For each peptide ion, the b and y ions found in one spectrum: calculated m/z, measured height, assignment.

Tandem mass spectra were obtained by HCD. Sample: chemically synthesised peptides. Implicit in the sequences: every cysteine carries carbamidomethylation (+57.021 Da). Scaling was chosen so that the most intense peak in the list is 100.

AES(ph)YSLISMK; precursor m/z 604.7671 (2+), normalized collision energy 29
365.19	100% "y3"
678.39	83% "y6"
201.09	54% "b2"
1008.45	50% "y8"
478.27	42% "y4"
841.45	37% "y7"
147.11	29% "y1"
591.35	28% "y5"
278.15	17% "y2"
368.09	17% "b3"

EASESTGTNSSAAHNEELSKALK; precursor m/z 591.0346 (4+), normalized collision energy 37
742.89	100% "y14++"
699.37	75% "y13++"
1031.57	71% "y9"
799.91	65% "y15++"
147.11	60% "y1"
878.94	60% "y17++"
584.82	57% "y10++"
331.23	52% "y3"
546.36	49% "y5"
260.20	44% "y2"
620.34	44% "y11++"
655.86	43% "y12++"
1168.63	32% "y10"
201.09	29% "b2"
659.45	29% "y6"
788.49	26% "y7"
917.53	24% "y8"
459.33	21% "y4"
1239.67	16% "y11"
850.43	14% "y16++"
288.12	13% "b3"
929.47	9% "y18++"
972.98	8% "y19++"
330.23	7% "y6++"
567.29	7% "y16+++"
619.98	6% "y18+++"

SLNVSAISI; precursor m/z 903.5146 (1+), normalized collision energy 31
315.17	100% "b3"
572.30	40% "b6"
414.23	39% "b4"
201.12	32% "b2"
685.39	27% "b7"
219.13	14% "y2"
501.27	11% "b5"

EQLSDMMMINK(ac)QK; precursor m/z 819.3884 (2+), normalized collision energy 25
1267.58	100% "y10"
559.32	85% "y4"
934.48	78% "y7"
803.44	75% "y6"
1380.67	65% "y11"
258.11	57% "b2"
672.40	55% "y5"
1180.55	53% "y9"
1065.53	42% "y8"
371.19	20% "b3"
445.28	20% "y3"
835.33	15% "b7"
690.84	14% "y11++"
275.17	13% "y2"
966.37	13% "b8"
147.11	12% "y1"
704.29	10% "b6"
1079.46	7% "b9"
573.25	4% "b5"
458.22	3% "b4"

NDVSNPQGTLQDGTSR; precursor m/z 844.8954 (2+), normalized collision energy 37
1159.57	100% "y11"
420.22	84% "y4"
230.08	71% "b2"
934.46	51% "y9"
329.15	43% "b3"
1360.65	23% "y13"
663.31	17% "y6"
776.39	16% "y7"
535.25	15% "y5"
580.29	13% "y11++"
1273.61	12% "y12"
877.44	11% "y8"
1062.52	10% "y10"
175.12	7% "y1"
416.18	7% "b4"
262.15	6% "y2"
363.20	2% "y3"
627.27	1% "b6"

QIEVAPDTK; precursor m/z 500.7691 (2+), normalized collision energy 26
531.28	100% "y5"
460.24	79% "y4"
759.39	75% "y7"
248.16	67% "y2"
630.35	44% "y6"
242.15	15% "b2"
371.19	10% "b3"
147.11	6% "y1"
363.19	6% "y3"
872.47	6% "y8"
266.14	3% "y5++"
470.26	3% "b4"
541.30	3% "b5"
230.62	2% "y4++"
380.20	2% "y7++"

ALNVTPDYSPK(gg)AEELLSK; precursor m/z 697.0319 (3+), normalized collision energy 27
795.90	100% "y13++"
846.43	74% "y14++"
564.82	40% "y9++"
299.17	27% "b3"
1128.63	25% "y9"
185.13	19% "b2"
952.98	17% "y16++"
1215.66	13% "y10"
789.44	12% "y7"
1590.80	10% "y13"
234.14	9% "y2"
398.24	8% "b4"
689.86	8% "y11++"
499.29	7% "b5"
608.33	7% "y10++"
895.96	7% "y15++"
147.11	5% "y1"
1378.72	5% "y11"
347.23	4% "y3"
718.40	4% "y6"
747.38	4% "y12++"
460.31	3% "y4"
589.36	3% "y5"
1031.57	3% "y8"
711.37	1% "b7"
874.43	1% "b8"
1493.75	1% "y12"
1691.85	1% "y14"

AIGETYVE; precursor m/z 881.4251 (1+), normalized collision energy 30
247.13	100% "y2"
635.30	68% "b6"
185.13	65% "b2"
472.24	49% "b5"
371.19	47% "b4"
242.15	43% "b3"
734.37	31% "b7"
410.19	18% "y3"

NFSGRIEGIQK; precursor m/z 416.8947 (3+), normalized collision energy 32
494.28	100% "y9++"
450.77	74% "y8++"
147.11	50% "y1"
445.28	29% "y4"
275.17	18% "y2"
567.82	17% "y10++"
262.12	9% "b2"
574.32	9% "y5"
687.40	6% "y6"
344.21	2% "y6++"
388.26	2% "y3"
422.26	2% "y7++"
987.56	1% "y9"

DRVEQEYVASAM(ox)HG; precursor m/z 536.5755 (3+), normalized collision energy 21
589.24	100% "y6"
757.35	54% "b6"
518.20	46% "y5"
920.41	43% "b7"
460.71	35% "b7++"
688.31	34% "y7"
510.24	32% "b8++"
295.12	15% "y6++"
379.18	14% "b6++"
431.17	12% "y4"
545.76	11% "b9++"
1019.48	11% "b8"
344.66	9% "y7++"
628.30	7% "b5"
851.37	7% "y8"
213.10	5% "y2"
360.13	5% "y3"
426.19	5% "y8++"
500.25	5% "b4"
259.61	3% "y5++"
314.66	3% "b5++"

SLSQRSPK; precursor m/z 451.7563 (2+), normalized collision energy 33
702.39	100% "y6"
201.12	22% "b2"
351.70	18% "y6++"
615.36	13% "y5"
147.11	12% "y1"
244.17	12% "y2"
408.24	12% "y7++"
659.35	9% "b6"
487.30	8% "y4"
572.32	5% "b5"
331.20	4% "y3"
815.47	4% "y7"

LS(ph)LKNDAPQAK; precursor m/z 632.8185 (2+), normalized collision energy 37
743.37	100% "y7"
443.26	93% "y4"
514.30	53% "y5"
218.15	32% "y2"
629.33	31% "y6"
871.46	31% "y8"
436.24	23% "y8++"
147.11	21% "y1"
346.21	8% "y3"
315.17	3% "y6++"
984.55	2% "y9"